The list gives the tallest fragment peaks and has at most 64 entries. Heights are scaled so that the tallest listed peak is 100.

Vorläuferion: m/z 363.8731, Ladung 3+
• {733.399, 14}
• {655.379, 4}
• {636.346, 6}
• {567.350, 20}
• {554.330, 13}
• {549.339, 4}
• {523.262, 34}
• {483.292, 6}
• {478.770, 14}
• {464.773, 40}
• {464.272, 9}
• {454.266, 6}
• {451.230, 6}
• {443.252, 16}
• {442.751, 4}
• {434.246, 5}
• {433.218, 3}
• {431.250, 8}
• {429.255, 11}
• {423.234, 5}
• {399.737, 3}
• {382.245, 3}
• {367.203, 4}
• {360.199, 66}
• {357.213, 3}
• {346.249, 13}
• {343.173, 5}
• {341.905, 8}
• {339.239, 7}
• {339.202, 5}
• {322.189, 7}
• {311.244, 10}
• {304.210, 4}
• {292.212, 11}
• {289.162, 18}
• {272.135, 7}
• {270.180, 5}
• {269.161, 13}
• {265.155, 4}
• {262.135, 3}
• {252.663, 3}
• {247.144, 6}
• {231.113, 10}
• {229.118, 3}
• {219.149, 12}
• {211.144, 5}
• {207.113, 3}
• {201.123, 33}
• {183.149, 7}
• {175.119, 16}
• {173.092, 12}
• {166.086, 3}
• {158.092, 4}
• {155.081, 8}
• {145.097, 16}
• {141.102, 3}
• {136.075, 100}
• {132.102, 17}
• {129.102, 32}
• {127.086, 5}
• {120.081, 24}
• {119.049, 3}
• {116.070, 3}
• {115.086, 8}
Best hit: DLKPLYANR
Assignment confidence: 99%
Modifications: none
Formula: C49H80N14O14
Precursor error: -0.3 ppm
Protein match: Transmembrane protein 255A (TMEM255A, Q5JRV8)
Identified fragments: 136.08 [immonium Y], 158.09 [y1-NH3], 175.12 [y1], 183.15 [int. PL-CO], 201.12 [a2], 211.14 [int. PL], 229.12 [b2], 262.14 [y4++], 272.14 [y2-NH3], 289.16 [y2], 339.20 [b3-H2O], 339.24 [int. LKP], 343.17 [y3-NH3], 357.21 [b3], 360.20 [y3], 367.20 [y6++], 431.25 [y7++], 454.27 [b4], 523.26 [y4], 549.34 [b5-H2O], 567.35 [b5], 636.35 [y5], 733.40 [y6]

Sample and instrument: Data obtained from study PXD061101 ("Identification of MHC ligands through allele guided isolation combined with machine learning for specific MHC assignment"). Organism: Homo sapiens. Conditions of this sample: strain: LP-1; material: cell line MHC class I immunopeptides; extract: 50% acetonitrile C18 elution. No enzymatic digestion preceded the measurement of these peptides. Fragment spectra were generated by HCD and measured on Q Exactive.